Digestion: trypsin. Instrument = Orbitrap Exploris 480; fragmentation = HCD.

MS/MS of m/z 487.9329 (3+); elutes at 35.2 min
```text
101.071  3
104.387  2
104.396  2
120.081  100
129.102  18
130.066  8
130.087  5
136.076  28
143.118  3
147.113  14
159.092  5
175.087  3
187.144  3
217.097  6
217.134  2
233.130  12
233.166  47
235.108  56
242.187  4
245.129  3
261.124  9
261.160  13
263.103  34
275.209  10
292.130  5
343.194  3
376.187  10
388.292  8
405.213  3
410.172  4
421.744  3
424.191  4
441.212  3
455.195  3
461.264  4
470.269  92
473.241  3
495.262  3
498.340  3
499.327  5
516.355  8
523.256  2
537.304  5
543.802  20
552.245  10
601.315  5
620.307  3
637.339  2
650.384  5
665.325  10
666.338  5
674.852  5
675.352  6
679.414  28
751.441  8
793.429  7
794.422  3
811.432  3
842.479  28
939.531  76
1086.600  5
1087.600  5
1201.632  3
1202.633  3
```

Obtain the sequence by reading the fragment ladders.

The precursor's neutral mass is 1460.777 Da, given m/z 487.9329 and charge 3+.

y series read C-terminus first; origin at water plus a proton (19.018):
y1 147.113: +128.095 = K
y2 275.209: +128.096 = K
y3 388.292: +113.083 = L/I
y4 516.355: +128.063 = Q
y5 679.414: +163.059 = Y
y6 842.479: +163.065 = Y
y7 939.531: +97.052 = P
y8 1086.600: +147.069 = F
y9 1201.632: +115.032 = D
The gap from the last y ion to the whole peptide (MH+) is 260.15, which corresponds to a mass that would fit F + L/I

Take a proton (1.007) as the start and read the b series from the N-terminus:
b2 261.160: +260.153 = a mass that would fit F + L/I
b3 376.187: +115.027 = D
b4 523.256: +147.069 = F
b5 620.307: +97.051 = P

Partial sequence: {260.153}DFPYYQLKK. Each L may be isoleucine.

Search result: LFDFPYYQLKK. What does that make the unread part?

- LF: calculated 260.152, observed 260.153
Peptide mass: 1460.770 Da (calculated).

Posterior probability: 99%
Fragment annotation: 147.11 [y1] | 275.21 [y2] | 388.29 [y3] | 516.36 [y4] | 679.41 [y5] | 842.48 [y6] | 421.74 [y6++] | 939.53 [y7] | 470.27 [y7++] | 1086.60 [y8] | 543.80 [y8++] | 1201.63 [y9] | 601.32 [y9++] | 674.85 [y10++] | 261.16 [b2] | 376.19 [b3] | 523.26 [b4] | 620.31 [b5] | 129.10 [y1-H2O] | 130.09 [y1-NH3] | 498.34 [y4-H2O] | 499.33 [y4-NH3] | 666.34 [y10-NH3++] | 233.17 [a2] | 495.26 [a4] | 217.13 [int FP-CO] | 233.13 [int PY-CO] | 235.11 [int FD-CO] | 242.19 [int LK] | 245.13 [int FP] | 261.12 [int PY] | 263.10 [int FD] | 292.13 [int YQ] | 405.21 [int YQL] | 410.17 [int FDF] | 455.20 [int YYQ] | 552.25 [int PYYQ] | 793.43 [int PYYQLK] | 101.07 [imm Q] | 120.08 [imm F] | 136.08 [imm Y] | 675.35 [y10++ isotope] | 1087.60 [y8 isotope] | 1202.63 [y9 isotope]